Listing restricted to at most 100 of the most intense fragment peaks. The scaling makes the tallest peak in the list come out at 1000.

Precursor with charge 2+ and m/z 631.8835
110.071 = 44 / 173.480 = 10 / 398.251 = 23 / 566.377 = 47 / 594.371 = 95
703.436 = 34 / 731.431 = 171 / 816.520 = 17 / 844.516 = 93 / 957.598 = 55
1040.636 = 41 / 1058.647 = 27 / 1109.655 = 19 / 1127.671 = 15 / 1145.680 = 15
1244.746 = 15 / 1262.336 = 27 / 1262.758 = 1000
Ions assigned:
- 398.251: b3 +RIQ
- 594.371: b5 +PV
- 731.431: b6 +H
- 844.516: b7 +I
- 957.598: b8 +L
- 1058.647: b9 +T
- 1145.680: b10 +S
- 1040.636: b9-H2O
- 1127.671: b10-H2O
- 566.377: a5
- 703.436: a6
- 816.520: a7
- 1262.758: precursor
- 110.071: H immonium
Best hit: RIQPVHILTSV, firm
Monoisotopic mass: 1261.7507 Da
Share of listed intensity explained: 96%
Cleavages seen: 7 of 10
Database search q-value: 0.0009

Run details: Taxon: Homo sapiens. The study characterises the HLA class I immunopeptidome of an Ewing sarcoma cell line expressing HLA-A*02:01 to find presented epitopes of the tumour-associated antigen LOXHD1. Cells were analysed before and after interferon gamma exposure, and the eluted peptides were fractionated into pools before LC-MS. Sample details: run type: fraction series; strain: SK-N-MC expressing HLA-A*02:01; material: cells; health: Ewing sarcoma; treatment: untreated; extract: HLA class I peptides (bb7.2 immunoprecipitation); fraction: 4. A protease was not used on the sample before the peptides were measured. The peptides were measured on Orbitrap Fusion.